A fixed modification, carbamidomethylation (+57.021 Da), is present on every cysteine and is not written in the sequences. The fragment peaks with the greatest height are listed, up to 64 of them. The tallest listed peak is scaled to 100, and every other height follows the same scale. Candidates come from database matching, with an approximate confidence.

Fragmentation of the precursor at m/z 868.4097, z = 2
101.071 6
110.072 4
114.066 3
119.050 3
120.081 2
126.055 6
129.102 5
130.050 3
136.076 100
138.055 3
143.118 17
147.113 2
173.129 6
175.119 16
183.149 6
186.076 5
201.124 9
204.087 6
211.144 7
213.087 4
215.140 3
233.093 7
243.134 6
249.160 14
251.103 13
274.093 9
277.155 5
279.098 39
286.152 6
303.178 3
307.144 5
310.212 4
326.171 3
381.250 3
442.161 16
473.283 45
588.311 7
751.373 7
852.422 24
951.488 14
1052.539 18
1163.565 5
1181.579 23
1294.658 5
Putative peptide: YDYIETVTYDGIQR - confident
PTMs: none | Formula: C78H114N18O27 | Mass error: -3.0 ppm | Share of listed intensity explained: 79% | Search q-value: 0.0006 | Measured neutral mass: 1734.805 Da | Order not fixed by the main ion series: Y1-D2, G11-I12
Assignments: {"imm(Q)": 101.071, "imm(Y)": 136.076, "TV-CO internal": 173.129, "y1+": 175.119, "TV internal": 201.124, "IE-CO internal": 215.140, "IE internal": 243.134, "YI-CO internal": 249.160, "a2+": 251.103, "YI internal": 277.155, "b2+": 279.098, "y2-NH3+": 286.152, "y2+": 303.178, "b3+": 442.161, "y4+": 473.283, "y5+": 588.311, "y6+": 751.373, "y7+": 852.422, "y8+": 951.488, "y9+": 1052.539, "y10-H2O+": 1163.565, "y10+": 1181.579, "y11+": 1294.658}

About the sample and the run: Source organism: Rattus norvegicus. The sample: method: nanoLC-MS/MS, data-dependent acquisition, label-free. Proteins were digested with trypsin.